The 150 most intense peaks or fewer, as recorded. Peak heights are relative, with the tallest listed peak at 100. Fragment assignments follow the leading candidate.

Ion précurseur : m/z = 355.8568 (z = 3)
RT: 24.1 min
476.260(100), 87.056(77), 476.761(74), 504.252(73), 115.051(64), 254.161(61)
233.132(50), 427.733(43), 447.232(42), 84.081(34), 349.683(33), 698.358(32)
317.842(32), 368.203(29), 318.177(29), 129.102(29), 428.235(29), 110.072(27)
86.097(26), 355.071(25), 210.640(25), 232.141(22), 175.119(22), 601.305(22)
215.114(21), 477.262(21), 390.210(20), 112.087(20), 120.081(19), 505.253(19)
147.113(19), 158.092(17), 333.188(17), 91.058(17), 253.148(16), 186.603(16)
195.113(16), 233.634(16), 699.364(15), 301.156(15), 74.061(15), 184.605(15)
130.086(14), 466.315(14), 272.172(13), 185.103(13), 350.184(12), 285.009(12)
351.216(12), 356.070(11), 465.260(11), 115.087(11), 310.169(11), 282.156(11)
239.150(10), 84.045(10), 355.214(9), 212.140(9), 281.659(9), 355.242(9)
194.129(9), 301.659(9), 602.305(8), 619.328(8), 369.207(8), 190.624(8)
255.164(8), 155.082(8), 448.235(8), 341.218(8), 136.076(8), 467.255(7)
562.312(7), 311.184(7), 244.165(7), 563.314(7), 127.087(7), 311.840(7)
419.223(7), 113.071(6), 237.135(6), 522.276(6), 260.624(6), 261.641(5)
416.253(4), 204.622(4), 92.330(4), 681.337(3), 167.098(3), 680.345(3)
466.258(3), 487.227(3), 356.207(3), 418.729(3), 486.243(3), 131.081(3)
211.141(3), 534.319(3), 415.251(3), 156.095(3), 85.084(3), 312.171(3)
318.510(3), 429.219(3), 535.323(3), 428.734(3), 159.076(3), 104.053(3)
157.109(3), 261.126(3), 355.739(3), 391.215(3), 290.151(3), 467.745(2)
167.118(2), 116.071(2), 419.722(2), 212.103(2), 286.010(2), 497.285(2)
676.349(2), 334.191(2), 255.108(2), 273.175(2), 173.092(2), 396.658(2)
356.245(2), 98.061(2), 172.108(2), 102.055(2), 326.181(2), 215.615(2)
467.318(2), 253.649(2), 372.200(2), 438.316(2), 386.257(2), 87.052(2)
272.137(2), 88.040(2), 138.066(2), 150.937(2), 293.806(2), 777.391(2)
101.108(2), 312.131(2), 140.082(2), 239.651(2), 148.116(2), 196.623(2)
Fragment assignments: [(74.06, "T immonium"), (87.06, "a2"), (112.09, "R-NH3 immonium"), (115.05, "b2"), (127.09, "int GP-CO"), (131.08, "int GT-CO"), (155.08, "int GP"), (157.11, "y1-H2O"), (158.09, "y1-NH3"), (159.08, "int GT"), (167.10, "y3²⁺"), (167.12, "int PP-CO"), (175.12, "y1"), (184.61, "b4²⁺"), (186.60, "y4-H2O²⁺"), (195.11, "int PP"), (212.10, "b3"), (215.11, "y2-NH3"), (232.14, "y2"), (233.13, "b5²⁺"), (233.63, "b5²⁺+i"), (254.16, "int PR"), (255.16, "int PR+i"), (281.66, "b6²⁺"), (301.16, "y7²⁺"), (301.66, "y7²⁺+i"), (310.17, "b7²⁺"), (311.18, "int GPR"), (317.84, "y10³⁺"), (318.18, "y10³⁺+i"), (318.51, "y10³⁺+2i"), (333.19, "y3"), (334.19, "y3+i"), (349.68, "y8²⁺"), (350.18, "y8²⁺+i"), (351.22, "int PRP"), (368.20, "b4"), (369.21, "b4+i"), (372.20, "y4-H2O"), (390.21, "y4"), (391.22, "y4+i"), (418.73, "y9-H2O²⁺"), (419.22, "y9-NH3²⁺"), (419.72, "y9-NH3²⁺+i"), (427.73, "y9²⁺"), (428.24, "y9²⁺+i"), (428.73, "y9²⁺+2i"), (429.22, "y5-H2O"), (447.23, "y5"), (448.24, "y5+i"), (465.26, "b5"), (467.26, "y10-H2O²⁺"), (467.75, "y10-NH3²⁺"), (476.26, "y10²⁺"), (476.76, "y10²⁺+i"), (477.26, "y10²⁺+2i"), (486.24, "y6-H2O"), (487.23, "y6-NH3"), (504.25, "y6"), (505.25, "y6+i"), (534.32, "a6"), (562.31, "b6"), (601.31, "y7"), (602.31, "y7+i"), (619.33, "b7"), (676.35, "b8"), (680.35, "y8-H2O"), (681.34, "y8-NH3"), (698.36, "y8"), (699.36, "y8+i")]
Proposed sequence: GGPRPPGGGTGR (99%)
Modifications: none | Molecular formula: C43H72N18O14 | Theoretical neutral mass: 1064.5475 Da | Precursor error: +1.0 ppm | Bonds covered: 10 of 11 | Measured neutral mass: 1064.549 Da | Order not fixed by the main ion series: none

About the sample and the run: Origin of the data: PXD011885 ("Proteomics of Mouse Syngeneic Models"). The sample was taken from Mus musculus. Lysis in 100 mM sodium carbonate; 20,000 g pellet as membrane fraction solubilised in RIPA; FASP digestion with trypsin/LysC; nano-LC C18 EASY-Spray column on Q Exactive, label-free (LFQ). Recorded for this sample: strain: 4T1; tumor type: breast cancer; extract: membrane-enriched fraction. Enzyme: trypsin. Peptides were fragmented with HCD and the spectra were recorded on Q Exactive.